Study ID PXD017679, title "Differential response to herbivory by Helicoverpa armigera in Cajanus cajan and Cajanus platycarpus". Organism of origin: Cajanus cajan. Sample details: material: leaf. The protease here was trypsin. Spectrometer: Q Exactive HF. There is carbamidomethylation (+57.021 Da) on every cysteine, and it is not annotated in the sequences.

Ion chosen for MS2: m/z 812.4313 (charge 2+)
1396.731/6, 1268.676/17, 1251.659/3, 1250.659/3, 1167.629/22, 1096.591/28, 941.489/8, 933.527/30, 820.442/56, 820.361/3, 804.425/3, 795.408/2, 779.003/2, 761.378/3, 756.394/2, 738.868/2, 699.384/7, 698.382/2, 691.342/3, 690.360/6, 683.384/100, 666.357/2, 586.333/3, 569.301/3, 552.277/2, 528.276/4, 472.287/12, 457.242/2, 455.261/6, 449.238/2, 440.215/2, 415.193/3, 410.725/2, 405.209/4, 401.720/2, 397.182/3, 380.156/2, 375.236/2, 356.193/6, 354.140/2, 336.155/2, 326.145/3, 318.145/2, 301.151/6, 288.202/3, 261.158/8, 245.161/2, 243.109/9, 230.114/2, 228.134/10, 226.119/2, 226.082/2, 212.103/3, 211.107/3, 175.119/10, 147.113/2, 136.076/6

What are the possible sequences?
INQTAYLHPNPSLR
Assignment confidence: high, 99%

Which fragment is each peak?
y1 = 175.119; y2 = 288.202; y3 = 375.236; y4 = 472.287; y5 = 586.333; y6 = 683.384; y7 = 820.442; y7(2+) = 410.725; y8 = 933.527; y9 = 1096.591; y10 = 1167.629; y11 = 1268.676; y12 = 1396.731; b2 = 228.134; b3 = 356.193; b4 = 457.242; b5 = 528.276; b6 = 691.342; b7 = 804.425; b8 = 941.489; y4-NH3 = 455.261; y5-NH3 = 569.301; y6-NH3 = 666.357; y7-H2O(2+) = 401.720; y11-H2O = 1250.659; y11-NH3 = 1251.659; y12-NH3(2+) = 690.360; b2-NH3 = 211.107; b4-NH3 = 440.215; int. PN = 212.103; int. QT = 230.114; int. NQ = 243.109; int. QTA = 301.151; int. TAY-H2O = 318.145; int. TAY = 336.155; int. NQTA = 415.193; int. TAYL = 449.238; immonium Y = 136.076

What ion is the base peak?
m/z: 683.384 | Ion: y6 | Description: the last 6 residues (PNPSLR), charge 1+

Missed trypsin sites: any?
No missed sites.

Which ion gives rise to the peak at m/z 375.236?
mz=375.236; ion=y3; description=the last 3 residues (SLR), charge 1+